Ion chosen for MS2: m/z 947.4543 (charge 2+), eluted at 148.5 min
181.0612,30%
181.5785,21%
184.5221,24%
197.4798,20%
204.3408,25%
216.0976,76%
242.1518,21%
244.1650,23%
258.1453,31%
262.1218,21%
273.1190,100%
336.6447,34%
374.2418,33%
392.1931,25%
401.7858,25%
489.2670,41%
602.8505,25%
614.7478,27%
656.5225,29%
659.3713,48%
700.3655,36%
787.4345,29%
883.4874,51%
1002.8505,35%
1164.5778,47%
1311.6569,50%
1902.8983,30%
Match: SQGFYFTEFQGLDVQK
Conf.: 99%
Other contenders: none
Precursor error: -0.2 ppm
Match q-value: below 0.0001
Source protein: Large ribosomal subunit protein uL10 (rplJ, Q8KG17)
Taxon: Chlorobaculum tepidum
Order not shown by the fragments: S1-Q2, F4-Y5, T7-F9, G11-L12, V14-K16
Peak identities:
181.0612,30% "unknown"
181.5785,21% "unknown"
184.5221,24% "unknown"
197.4798,20% "unknown"
204.3408,25% "unknown"
216.0976,76% "b2"
242.1518,21% "unknown"
244.1650,23% "unknown"
258.1453,31% "y2-NH3"
262.1218,21% "unknown"
273.1190,100% "b3"
336.6447,34% "unknown"
374.2418,33% "y3"
392.1931,25% "unknown"
401.7858,25% "unknown"
489.2670,41% "y4"
602.8505,25% "unknown"
614.7478,27% "unknown"
656.5225,29% "unknown"
659.3713,48% "y6"
700.3655,36% "unknown"
787.4345,29% "y7"
883.4874,51% "unknown"
1002.8505,35% "unknown"
1164.5778,47% "y10"
1311.6569,50% "y11"
1902.8983,30% "unknown"

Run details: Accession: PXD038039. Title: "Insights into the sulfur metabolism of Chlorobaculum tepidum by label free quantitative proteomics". Sampled organism(s): Chlorobaculum tepidum TLS. Sample conditions: material: whole cell lysate; time: 20 hours post incubation. The protease here was trypsin. The method of fragmentation was HCD.